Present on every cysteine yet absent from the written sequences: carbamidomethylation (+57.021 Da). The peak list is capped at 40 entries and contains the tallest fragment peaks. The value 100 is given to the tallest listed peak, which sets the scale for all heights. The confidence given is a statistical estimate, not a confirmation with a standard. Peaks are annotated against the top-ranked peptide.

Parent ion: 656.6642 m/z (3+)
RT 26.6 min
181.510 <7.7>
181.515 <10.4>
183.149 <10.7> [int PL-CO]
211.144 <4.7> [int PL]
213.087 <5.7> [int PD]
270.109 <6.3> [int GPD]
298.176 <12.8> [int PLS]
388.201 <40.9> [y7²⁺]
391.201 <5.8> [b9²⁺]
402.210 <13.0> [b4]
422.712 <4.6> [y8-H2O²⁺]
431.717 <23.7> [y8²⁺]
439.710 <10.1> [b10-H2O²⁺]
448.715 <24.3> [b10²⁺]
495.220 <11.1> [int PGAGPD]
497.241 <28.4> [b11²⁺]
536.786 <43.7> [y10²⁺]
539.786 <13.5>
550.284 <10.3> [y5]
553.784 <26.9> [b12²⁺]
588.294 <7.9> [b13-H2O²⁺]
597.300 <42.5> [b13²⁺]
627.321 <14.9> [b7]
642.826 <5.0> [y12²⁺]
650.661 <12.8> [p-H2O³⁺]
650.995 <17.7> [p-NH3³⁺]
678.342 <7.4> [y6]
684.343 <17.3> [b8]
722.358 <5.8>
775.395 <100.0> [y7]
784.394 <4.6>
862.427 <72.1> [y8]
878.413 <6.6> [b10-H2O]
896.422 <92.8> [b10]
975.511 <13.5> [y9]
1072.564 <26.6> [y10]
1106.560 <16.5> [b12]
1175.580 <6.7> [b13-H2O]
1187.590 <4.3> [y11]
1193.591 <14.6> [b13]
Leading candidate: SSARPGAGPDPLSPQSSTQK (firm)
Modified residues: none; Intensity explained: 95%; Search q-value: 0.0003; Observed mass: 1966.971 Da

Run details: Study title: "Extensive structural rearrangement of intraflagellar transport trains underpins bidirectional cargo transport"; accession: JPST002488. organism=Chlamydomonas reinhardtii. The sample: strain: CC-4422 (dhc1b-3, mt+); genotype: dhc1b-3 temperature-sensitive dynein-2 heavy chain mutant; material: cilia; treatment: 34 °C for 10 hours, in situ DSSO cross-linking; medium: Tris-acetate-phosphate (TAP); extract: DSSO cross-linked peptides, size exclusion chromatography fraction; fraction: SEC B12. The digesting enzyme was trypsin. What were the spectra measured on? Orbitrap Eclipse.